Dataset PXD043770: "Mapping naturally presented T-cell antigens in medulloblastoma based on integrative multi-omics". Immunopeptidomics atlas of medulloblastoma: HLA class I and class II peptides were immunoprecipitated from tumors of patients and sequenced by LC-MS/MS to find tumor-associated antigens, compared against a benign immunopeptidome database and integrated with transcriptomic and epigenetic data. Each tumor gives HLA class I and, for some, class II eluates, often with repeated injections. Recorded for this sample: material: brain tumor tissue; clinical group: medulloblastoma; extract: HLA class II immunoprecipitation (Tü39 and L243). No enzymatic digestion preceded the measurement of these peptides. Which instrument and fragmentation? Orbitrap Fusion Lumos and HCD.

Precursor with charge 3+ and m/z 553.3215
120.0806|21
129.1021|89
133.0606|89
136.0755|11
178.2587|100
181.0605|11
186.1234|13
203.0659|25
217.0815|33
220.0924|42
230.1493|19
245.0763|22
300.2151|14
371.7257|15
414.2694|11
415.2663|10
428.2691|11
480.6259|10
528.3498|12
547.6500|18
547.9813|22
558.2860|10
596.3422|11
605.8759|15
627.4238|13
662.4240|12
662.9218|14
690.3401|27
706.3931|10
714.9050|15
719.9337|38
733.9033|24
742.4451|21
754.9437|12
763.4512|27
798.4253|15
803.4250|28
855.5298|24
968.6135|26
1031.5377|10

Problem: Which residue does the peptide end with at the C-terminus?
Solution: N, asparagine.

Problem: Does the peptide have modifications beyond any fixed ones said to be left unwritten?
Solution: No modifications to list.

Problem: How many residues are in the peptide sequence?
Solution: A total of 15 residues.

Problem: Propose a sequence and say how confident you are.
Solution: TKGKIVDLLKNLDSN
Certainty: 0.99

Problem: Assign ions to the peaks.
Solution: 133.06 (y1), 186.12 (int. KG), 203.07 (y2-NH3), 220.09 (y2), 230.15 (b2), 371.73 (b7²⁺), 415.27 (b4), 428.27 (b8²⁺), 528.35 (b5), 547.65 (parent-NH3³⁺), 547.98 (parent-NH3³⁺ M+1), 605.88 (b11²⁺), 627.42 (b6), 662.42 (b12²⁺), 662.92 (b12²⁺ M+1), 690.34 (y6), 706.39 (y13-NH3²⁺), 714.91 (y13²⁺), 719.93 (b13²⁺), 742.45 (b7), 754.94 (b14-NH3²⁺), 763.45 (b14²⁺), 803.43 (y7), 855.53 (b8), 968.61 (b9), 1031.54 (y9)

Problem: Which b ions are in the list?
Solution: b2, b4, b5, b6, b7, b8, b9, b11, b12, b13 and b14.

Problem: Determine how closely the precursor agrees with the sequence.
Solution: Computed m/z 553.3210, giving +1.0 ppm error.

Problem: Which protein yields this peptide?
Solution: Plasma serine protease inhibitor (SERPINA5, P05154), residues 180 to 194.